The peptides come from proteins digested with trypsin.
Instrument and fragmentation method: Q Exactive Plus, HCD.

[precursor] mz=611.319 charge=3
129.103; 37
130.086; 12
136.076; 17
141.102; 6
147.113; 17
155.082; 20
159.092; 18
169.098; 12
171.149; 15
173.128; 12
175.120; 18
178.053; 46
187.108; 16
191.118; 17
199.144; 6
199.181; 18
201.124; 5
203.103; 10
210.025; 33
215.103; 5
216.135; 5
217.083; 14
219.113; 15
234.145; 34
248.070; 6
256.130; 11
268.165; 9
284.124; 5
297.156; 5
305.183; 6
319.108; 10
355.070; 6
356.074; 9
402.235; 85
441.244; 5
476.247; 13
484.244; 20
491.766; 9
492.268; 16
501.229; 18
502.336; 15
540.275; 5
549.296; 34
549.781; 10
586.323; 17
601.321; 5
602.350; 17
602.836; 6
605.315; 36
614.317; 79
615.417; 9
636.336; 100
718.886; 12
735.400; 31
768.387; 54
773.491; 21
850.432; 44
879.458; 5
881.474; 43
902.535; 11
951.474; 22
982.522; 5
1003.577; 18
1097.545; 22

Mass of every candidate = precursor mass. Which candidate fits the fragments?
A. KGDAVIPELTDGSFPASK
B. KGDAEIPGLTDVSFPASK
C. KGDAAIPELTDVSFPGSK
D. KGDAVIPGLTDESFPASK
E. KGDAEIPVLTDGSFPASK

B, sequence KGDAEIPGLTDVSFPASK. How many b and y ions does each candidate match? 6 for A, 18 for B, 2 for C, 6 for D and 8 for E.

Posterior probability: 0.99
Explained peaks: 147.11 = y1 | 234.15 = y2 | 305.18 = y3 | 402.24 = y4 | 549.30 = y5 | 636.34 = y6 | 735.40 = y7 | 850.43 = y8 | 951.47 = y9 | 476.25 = y9²⁺ | 501.23 = b5 | 614.32 = b6 | 768.39 = b8 | 881.47 = b9 | 441.24 = b9²⁺ | 982.52 = b10 | 491.77 = b10²⁺ | 1097.55 = b11 | 129.10 = y1-H2O | 130.09 = y1-NH3 | 216.14 = y2-H2O | 169.10 = b2-NH3 | 284.12 = b3-NH3 | 540.28 = b11-H2O²⁺ | 586.32 = a6 | 605.32 = p-H2O³⁺ | 155.08 = internal PG | 187.11 = internal VS | 215.10 = internal DV | 217.08 = internal TD | 256.13 = internal PAS | 268.17 = internal IPG | 484.24 = internal PGLTD